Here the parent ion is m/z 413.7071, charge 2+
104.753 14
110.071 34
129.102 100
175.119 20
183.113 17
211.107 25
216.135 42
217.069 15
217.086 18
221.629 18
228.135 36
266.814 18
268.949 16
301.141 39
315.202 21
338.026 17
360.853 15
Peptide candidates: unidentified
Measured neutral mass: 825.400 Da

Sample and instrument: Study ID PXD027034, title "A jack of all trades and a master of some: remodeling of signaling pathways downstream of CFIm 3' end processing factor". The sample originates from Homo sapiens. Recorded for this sample: material: cultured cells (cell line). Instrument | Q Exactive HF.